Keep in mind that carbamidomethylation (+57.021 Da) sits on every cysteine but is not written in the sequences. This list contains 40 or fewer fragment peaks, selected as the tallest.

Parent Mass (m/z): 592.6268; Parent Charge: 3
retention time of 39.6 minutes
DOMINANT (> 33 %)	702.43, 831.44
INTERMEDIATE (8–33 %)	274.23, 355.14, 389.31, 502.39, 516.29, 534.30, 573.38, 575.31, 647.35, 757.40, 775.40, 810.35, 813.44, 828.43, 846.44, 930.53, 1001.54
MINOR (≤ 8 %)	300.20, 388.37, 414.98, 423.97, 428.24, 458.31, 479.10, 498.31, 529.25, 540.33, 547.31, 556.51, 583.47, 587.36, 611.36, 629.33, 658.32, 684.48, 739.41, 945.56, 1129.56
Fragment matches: 274.23 = y2 +VR, 389.31 = y3 +D, 502.39 = y4 +L, 573.38 = y5 +A, 702.43 = y6 +E, 831.44 = y7 +E, 930.53 = y8 +V, 1001.54 = y9 +A, 1129.56 = y10 +Q, 534.30 = b5, 647.35 = b6 +L, 775.40 = b7 +Q, 846.44 = b8 +A, 423.97 = b8²⁺, 945.56 = b9 +V, 684.48 = y6-H2O, 813.44 = y7-H2O, 300.20 = b3-H2O, 516.29 = b5-H2O, 757.40 = b7-H2O, 828.43 = b8-H2O, 414.98 = b8-H2O²⁺
First choice: STESELQAVEEALDVR [0.99]
Theoretical neutral mass: 1774.8585 Da | Intensity explained: 79% | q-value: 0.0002 | Measured neutral mass: 1774.859 Da

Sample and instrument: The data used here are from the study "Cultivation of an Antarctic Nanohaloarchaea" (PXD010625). Sample conditions: run type: fraction series; organism: Candidatus Nanohaloarchaeum antarcticus with Halorubrum lacusprofundi (enrichment co-culture); material: cells (whole cell protein extract); extract: SDS-PAGE gel slice, in-gel trypsin digest; fraction: gel slice below 52 kDa. The digest was prepared with trypsin. The experiment used Orbitrap Fusion Lumos as its mass spectrometer. MS2 resolution: low (0.5 m/z tolerance).